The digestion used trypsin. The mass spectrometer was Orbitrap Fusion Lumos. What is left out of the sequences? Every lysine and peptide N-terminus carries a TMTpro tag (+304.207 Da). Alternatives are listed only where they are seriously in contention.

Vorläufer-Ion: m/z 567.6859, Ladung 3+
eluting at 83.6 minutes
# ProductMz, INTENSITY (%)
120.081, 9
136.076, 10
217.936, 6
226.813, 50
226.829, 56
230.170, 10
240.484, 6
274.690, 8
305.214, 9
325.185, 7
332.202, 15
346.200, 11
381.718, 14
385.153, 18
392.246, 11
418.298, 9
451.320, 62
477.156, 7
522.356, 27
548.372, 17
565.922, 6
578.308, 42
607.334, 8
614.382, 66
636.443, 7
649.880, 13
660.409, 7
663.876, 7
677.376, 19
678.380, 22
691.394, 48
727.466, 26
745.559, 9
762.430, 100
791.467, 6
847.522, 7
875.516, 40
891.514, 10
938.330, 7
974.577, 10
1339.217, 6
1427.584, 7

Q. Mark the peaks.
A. 136.076 [immonium Y]; 305.214 [tag ion]; 392.246 [b1]; 451.320 [y1]; 578.308 [b3]; 614.382 [y2]; 691.394 [b4]; 727.466 [y3]; 762.430 [b5]; 847.522 [a6]; 875.516 [b6]; 974.577 [b7]

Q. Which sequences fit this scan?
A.
  SAN(+0.98)IALVLYK (confidence 0.98)

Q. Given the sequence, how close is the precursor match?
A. Computed m/z 567.6863, giving -0.6 ppm error.

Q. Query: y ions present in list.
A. y1, y2 and y3.